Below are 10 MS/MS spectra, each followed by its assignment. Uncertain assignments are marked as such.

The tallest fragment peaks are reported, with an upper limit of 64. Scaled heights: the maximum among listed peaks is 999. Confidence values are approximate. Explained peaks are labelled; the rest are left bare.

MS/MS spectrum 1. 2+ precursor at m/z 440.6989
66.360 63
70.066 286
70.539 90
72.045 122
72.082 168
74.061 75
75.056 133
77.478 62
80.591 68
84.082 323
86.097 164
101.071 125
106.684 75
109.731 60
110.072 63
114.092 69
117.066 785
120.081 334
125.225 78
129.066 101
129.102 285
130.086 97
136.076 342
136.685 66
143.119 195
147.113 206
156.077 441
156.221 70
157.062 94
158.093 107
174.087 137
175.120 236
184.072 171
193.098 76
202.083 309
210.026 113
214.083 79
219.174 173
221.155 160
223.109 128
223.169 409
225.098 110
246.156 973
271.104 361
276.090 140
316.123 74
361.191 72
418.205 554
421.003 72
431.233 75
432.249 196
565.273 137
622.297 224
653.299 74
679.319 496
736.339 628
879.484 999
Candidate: none found

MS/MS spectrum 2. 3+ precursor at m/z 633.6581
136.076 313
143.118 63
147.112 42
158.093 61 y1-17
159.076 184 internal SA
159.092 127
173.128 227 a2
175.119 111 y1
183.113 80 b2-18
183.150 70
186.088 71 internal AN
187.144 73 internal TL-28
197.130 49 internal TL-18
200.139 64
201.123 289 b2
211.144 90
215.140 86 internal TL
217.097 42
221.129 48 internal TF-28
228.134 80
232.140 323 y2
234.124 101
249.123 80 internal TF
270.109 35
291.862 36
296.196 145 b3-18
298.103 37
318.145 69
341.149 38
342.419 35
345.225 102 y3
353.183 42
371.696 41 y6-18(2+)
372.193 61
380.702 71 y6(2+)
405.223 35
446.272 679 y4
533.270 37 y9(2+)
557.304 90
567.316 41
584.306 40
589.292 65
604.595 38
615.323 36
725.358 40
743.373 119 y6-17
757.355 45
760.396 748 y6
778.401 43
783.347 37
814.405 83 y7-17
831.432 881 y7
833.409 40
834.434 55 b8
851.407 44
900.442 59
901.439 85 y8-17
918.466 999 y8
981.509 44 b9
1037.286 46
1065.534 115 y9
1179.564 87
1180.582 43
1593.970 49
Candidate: LSLSTFANFSAQE(cam)TLGR 55%

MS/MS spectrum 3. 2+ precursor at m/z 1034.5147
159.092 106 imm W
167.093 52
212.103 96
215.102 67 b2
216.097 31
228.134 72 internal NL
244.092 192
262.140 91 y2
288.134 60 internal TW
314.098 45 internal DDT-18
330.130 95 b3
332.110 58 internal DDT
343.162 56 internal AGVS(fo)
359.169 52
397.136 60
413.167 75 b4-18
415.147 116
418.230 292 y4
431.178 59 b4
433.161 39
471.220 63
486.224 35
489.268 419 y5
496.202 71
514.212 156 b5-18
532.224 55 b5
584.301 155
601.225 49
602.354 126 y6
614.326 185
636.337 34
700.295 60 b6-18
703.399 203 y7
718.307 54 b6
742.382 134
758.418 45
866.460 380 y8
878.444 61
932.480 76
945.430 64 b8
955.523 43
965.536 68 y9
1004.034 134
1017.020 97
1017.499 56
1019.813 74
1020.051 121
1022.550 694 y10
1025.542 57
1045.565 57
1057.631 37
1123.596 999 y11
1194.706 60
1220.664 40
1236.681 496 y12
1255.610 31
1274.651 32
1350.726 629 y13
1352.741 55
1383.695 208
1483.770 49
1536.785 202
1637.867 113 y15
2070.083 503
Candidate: VDDTTWNLTGVYTIAGVS(fo)K 90%
Molecular formula: C92H142N22O32; Error: -0.6 ppm; Backbone bonds with an ion: 15 of 18; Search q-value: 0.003; From protein: YceI-like domain-containing protein (SAMN05444388_101122, A0A1M5FVA0); Location: 114-132; Order not shown by the fragments: V1-D2, G16-V17, S18-K19

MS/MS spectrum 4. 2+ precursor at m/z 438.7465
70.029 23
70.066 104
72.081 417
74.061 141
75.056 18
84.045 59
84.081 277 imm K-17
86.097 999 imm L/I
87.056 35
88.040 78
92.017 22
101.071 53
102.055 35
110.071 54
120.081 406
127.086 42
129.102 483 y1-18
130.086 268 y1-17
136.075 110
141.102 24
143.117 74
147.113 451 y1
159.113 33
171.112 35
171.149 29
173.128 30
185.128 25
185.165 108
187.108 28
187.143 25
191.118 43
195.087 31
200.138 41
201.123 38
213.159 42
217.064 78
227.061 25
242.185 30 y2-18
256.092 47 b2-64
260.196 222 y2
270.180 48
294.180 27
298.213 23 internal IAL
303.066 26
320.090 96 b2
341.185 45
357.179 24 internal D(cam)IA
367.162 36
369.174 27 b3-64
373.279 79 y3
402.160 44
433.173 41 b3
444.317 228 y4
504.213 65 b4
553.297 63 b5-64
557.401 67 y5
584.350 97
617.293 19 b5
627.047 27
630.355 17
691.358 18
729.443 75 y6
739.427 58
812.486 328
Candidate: M(ox)D(cam)IALLK 70%; else (cam)-M(ox)DIALLK 5%
Positional isomers that this scan does not fully resolve.

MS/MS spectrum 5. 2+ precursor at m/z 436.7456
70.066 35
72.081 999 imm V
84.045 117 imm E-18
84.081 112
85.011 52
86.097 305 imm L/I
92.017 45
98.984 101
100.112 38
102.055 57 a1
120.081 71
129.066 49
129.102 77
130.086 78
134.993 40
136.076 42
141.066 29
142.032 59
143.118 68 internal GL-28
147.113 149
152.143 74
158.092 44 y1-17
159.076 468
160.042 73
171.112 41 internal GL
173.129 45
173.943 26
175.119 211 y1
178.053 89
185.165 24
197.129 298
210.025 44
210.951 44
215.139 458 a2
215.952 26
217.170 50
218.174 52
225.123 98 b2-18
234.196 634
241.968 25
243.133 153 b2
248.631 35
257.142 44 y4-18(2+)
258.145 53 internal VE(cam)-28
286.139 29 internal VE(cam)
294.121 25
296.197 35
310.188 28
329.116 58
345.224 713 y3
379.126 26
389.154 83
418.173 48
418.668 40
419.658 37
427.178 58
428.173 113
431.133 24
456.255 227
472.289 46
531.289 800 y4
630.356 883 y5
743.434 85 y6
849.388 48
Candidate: ELVE(cam)GLR 75%

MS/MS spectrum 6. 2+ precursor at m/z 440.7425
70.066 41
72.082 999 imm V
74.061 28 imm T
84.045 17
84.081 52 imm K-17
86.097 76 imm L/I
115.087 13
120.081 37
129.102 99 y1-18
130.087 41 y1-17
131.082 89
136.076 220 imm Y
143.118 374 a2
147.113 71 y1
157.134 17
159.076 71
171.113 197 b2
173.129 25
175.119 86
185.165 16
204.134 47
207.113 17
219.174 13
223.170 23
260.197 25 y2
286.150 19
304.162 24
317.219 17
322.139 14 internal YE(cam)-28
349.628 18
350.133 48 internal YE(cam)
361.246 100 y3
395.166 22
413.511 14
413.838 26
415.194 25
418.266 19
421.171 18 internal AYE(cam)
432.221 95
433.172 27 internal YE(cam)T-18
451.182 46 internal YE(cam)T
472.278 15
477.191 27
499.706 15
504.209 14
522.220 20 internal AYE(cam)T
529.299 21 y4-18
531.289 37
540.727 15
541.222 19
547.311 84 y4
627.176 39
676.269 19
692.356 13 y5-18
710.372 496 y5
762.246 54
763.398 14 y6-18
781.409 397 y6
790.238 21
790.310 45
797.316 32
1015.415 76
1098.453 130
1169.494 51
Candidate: VAYE(cam)TLK 75%

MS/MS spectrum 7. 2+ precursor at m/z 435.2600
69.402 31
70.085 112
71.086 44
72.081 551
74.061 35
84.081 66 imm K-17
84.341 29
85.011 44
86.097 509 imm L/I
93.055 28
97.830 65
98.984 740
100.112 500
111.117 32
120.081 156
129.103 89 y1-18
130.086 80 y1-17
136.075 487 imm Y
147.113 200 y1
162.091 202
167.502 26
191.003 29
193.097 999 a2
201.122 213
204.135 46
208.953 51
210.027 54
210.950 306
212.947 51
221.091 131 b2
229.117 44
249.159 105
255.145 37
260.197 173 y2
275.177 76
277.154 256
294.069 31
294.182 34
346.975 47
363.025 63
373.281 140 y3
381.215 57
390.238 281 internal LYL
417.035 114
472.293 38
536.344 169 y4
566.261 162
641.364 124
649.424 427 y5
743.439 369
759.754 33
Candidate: GYLYLIK 99%
Molecular formula: C44H68N8O10; Error: -0.5 ppm; Backbone bonds with an ion: 5 of 6; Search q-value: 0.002; From protein: Conserved repeat domain protein (Fjoh_3952, A5FCV7); Location: 3185-3191; Peptide ends: one end was not made by the enzyme; Order not shown by the fragments: G1-Y2

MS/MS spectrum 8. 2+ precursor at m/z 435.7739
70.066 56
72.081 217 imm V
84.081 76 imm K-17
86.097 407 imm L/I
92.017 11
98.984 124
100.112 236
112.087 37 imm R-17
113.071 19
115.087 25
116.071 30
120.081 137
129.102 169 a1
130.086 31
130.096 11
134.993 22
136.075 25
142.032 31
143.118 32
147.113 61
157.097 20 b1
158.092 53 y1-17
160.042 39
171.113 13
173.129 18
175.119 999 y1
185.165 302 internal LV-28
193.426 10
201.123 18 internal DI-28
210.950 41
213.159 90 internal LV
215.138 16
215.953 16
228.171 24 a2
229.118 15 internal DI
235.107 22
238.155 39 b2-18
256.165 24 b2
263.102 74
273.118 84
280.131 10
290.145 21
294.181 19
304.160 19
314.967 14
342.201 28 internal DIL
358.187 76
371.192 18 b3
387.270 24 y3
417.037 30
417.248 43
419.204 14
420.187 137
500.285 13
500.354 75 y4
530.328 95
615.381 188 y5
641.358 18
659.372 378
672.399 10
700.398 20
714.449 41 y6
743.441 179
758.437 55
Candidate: (fo)-KVDILVR 65%; else K(fo)VDILVR 20%
Positional isomers that this scan does not fully resolve.
From protein: DUF4861 domain-containing protein (Fjoh_3122, A5FF84); Location: 160-166

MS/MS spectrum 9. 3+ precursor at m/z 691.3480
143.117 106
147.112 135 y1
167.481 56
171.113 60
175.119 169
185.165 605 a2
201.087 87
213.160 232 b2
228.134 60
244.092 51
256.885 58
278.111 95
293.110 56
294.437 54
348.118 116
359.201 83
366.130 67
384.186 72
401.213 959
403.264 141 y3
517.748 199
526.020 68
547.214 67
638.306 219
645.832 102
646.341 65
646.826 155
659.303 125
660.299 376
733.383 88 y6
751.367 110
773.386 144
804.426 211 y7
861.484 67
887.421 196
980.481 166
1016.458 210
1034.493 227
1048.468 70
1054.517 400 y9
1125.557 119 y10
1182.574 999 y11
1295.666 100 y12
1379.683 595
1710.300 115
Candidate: IVEAYNSIGASYANTDK(cam)AK 60%; else IVEAYNSIGASYANTD(cam)KAK 15%
Positional isomers that this scan does not fully resolve.

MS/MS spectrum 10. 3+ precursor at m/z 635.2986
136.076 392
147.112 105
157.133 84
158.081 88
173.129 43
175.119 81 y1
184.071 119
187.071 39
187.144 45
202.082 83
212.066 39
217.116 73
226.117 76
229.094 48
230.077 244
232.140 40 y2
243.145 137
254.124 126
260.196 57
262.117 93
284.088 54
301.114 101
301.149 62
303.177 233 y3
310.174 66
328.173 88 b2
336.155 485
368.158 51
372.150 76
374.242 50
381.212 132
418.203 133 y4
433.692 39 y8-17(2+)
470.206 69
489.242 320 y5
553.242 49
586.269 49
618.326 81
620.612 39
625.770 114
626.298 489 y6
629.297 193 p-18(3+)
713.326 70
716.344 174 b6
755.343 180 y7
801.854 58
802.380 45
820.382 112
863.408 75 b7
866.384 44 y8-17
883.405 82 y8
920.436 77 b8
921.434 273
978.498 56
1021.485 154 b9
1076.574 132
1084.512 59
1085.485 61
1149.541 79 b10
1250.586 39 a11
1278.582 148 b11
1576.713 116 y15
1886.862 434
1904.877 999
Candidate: (cam)-NRPFGSFGTQEHADAGR 60%

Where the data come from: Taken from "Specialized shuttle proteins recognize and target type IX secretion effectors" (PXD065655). The sample was taken from Flavobacterium johnsoniae. The sample was digested using trypsin. Acquisition was done on Q Exactive Plus. Fragments with a clear isotope pattern were recalculated as singly charged ions.